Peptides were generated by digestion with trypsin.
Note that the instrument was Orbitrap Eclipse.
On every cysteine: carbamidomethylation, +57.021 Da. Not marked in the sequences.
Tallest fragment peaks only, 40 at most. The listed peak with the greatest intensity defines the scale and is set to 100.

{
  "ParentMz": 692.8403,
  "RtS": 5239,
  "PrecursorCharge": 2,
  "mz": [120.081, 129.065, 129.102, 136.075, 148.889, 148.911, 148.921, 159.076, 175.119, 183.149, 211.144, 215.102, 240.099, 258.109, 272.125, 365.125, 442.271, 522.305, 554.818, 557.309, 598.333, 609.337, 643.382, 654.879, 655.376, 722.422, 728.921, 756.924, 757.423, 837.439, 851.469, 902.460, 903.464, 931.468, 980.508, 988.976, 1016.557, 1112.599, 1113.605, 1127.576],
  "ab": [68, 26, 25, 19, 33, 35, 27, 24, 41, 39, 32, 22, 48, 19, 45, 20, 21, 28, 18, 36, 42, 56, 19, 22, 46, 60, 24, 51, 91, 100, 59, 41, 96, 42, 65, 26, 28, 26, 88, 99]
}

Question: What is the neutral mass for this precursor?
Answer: 1383.666 Da, found by subtracting 1.00728 from the m/z and multiplying the difference by 2.

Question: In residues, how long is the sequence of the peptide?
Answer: It contains 11 residues.

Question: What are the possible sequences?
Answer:
1. EQFEELSSFLR: confident, 99%

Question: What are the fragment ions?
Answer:
120.081: immonium F
175.119: y1
240.099: b2-18
258.109: b2
522.305: y4
609.337: y5
722.422: y6
851.469: y7
980.508: y8
1127.576: y9

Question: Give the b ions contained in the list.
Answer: b2.

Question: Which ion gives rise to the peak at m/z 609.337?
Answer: The ion y5 gives the peak at m/z 609.337; it corresponds to the last 5 residues (SSFLR), charge 1+.